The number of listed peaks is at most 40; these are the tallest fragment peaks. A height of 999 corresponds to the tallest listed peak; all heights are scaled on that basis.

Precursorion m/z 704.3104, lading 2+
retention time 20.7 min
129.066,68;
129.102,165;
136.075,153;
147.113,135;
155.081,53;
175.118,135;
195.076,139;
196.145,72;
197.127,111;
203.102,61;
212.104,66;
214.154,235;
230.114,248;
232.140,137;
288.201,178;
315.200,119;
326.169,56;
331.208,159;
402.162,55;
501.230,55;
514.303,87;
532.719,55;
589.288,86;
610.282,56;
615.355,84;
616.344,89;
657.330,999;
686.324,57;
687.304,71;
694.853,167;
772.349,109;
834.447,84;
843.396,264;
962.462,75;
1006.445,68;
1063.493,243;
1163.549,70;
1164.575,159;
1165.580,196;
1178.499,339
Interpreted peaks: [(175.118, "y1+ +R"), (232.140, "y2+ +G"), (331.208, "y3+ +V"), (657.330, "y6+ +PND"), (772.349, "y7+ +D"), (843.396, "y8+ +A"), (1006.445, "y9+ +Y"), (1063.493, "y10+ +G"), (1178.499, "y11+ +D"), (230.114, "b2+ +TQ"), (402.162, "b4+ +DG"), (212.104, "b2-H2O+"), (136.075, "Imm-Y")]
Likeliest peptide: TQDGYADPNDVGR [high]
PTMs: none; Calculated mass: 1406.6062 Da; Mass error: +0.0 ppm; Intensity explained: 52%; Neutral mass: 1406.606 Da

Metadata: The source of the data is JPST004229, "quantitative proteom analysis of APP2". The sample was obtained from Arabidopsis thaliana. The study examines how Rubisco large subunit (RbcL) in Arabidopsis is processed at its N-terminus by chloroplast aminopeptidases (MetAP1C, AMPP2) and the acetyltransferase GNAT7. It asks how disrupting this pathway affects Rubisco assembly, stimulation and stability. This dataset is a quantitative proteome analysis related to AMPP2. The peptides come from proteins digested with trypsin. Spectra were recorded on Orbitrap Exploris 480 using HCD fragmentation.